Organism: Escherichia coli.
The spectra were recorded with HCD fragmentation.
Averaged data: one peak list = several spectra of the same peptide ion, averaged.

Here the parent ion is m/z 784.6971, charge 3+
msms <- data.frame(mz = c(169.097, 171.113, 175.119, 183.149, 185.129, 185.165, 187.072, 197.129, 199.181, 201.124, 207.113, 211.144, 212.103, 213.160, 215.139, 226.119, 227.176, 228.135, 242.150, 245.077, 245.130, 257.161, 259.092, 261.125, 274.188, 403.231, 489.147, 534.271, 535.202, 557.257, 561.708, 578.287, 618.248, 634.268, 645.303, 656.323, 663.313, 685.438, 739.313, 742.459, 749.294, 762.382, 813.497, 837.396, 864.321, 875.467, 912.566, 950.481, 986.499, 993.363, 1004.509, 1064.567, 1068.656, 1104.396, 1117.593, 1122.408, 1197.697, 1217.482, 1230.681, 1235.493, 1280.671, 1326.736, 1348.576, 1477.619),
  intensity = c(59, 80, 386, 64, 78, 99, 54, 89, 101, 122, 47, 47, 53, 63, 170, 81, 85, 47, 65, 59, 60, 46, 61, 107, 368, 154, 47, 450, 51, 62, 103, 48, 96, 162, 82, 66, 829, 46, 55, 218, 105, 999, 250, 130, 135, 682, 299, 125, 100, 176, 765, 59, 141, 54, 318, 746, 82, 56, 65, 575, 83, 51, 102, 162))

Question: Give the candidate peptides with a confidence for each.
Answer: KC[Carbamidomethyl]DMVDDEELLELVEMEVR (near certain, 99%)

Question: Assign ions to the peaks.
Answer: y6 = 762.382; y5 = 663.313; y8 = 1004.509; b9 = 1122.408; y7 = 875.467; b10 = 1235.493; y4 = 534.271; y1 = 175.119; y2 = 274.188; y9 = 1117.593; b8 = 993.363; b12 = 1477.619; b5 = 634.268; y3 = 403.231; b7 = 864.321; b6 = 749.294; b9^2 = 561.708; b11 = 1348.576; internal-LL-CO = 199.181; y8-H2O = 986.499; internal-LV-CO = 185.165; b10^2 = 618.248; internal-LL = 227.176; y5-H2O = 645.303; y10 = 1230.681; internal-LV = 213.160; internal-EE = 259.092; internal-DE = 245.077; b10-H2O = 1217.482; b12^2 = 739.313; b9-H2O = 1104.396; b4 = 535.202; internal-DDEE = 489.147; y2-NH3 = 257.161

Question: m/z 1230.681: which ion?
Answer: Ion y10 is the peak at m/z 1230.681: the last 10 residues (LLELVEMEVR), charge 1+.